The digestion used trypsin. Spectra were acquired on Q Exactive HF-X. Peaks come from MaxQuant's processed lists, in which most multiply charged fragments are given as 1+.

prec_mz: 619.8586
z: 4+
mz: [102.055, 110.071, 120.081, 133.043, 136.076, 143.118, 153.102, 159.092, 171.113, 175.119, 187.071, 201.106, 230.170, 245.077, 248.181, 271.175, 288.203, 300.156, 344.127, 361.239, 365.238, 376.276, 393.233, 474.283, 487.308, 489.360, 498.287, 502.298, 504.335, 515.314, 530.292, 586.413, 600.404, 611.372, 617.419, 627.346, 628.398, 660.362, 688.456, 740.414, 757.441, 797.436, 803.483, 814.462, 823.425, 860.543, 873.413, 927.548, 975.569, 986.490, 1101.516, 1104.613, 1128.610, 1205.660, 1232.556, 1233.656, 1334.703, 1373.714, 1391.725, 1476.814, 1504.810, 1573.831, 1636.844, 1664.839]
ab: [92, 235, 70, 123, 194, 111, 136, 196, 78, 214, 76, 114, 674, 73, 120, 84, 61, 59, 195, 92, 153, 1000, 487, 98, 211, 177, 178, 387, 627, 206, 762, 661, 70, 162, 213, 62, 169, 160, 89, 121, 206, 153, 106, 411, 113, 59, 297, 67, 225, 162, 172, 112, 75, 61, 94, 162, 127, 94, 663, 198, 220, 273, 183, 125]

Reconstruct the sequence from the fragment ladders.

The precursor ion at m/z 619.8586 carries charge 4+, so its neutral mass is 2475.405 Da.

Reading the y ions from the C-terminus, with water plus a proton (19.018) as the start:
y1 376.276: +357.258 = K(+229.16)
y2 489.360: +113.084 = L/I
y3 586.413: +97.053 = P
Gap from the last y ion to MH+: 1890.00 = an unassigned stretch

b-ion ladder, read starting at the N-terminus, from a single proton (1.007):
b 860.543: +859.536 = an unassigned stretch
b 975.569: +115.026 = D
b 1104.613: +129.044 = E
b 1233.656: +129.043 = E
b 1334.703: +101.047 = T
b 1391.725: +57.022 = G
b 1504.810: +113.085 = L/I
b 1664.839: +160.029 = C(+57.02)

Across the two ladders, b 1664.839 to the complement of y 586.413: 226.17 = tentatively L/I + L/I

Together the steps give (859.536 Da)DEETGLC(cam)(226.17 Da)PLK(tmt), with each open stretch written as its mass. Mass does not tell L from I, so L stands for either.

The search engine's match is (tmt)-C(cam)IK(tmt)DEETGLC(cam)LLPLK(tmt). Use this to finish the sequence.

The gap of 859.536 is (tmt)-C(cam)IK(tmt), calculated 859.536.
The gap of 226.17 is LL, calculated 226.168.
The whole peptide comes to 2475.405 Da, against 2475.405 measured.

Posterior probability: 99%
Annotated peaks: {"102.055": "E immonium", "133.043": "C(cam) immonium", "230.170": "tag ion", "376.276": "y1", "489.360": "y2", "586.413": "y3", "860.543": "b3", "975.569": "b4", "1104.613": "b5", "1205.660": "a6", "1233.656": "b6", "1334.703": "b7", "1373.714": "b8-H2O", "1391.725": "b8", "1476.814": "a9", "1504.810": "b9", "1636.844": "a10", "1664.839": "b10"}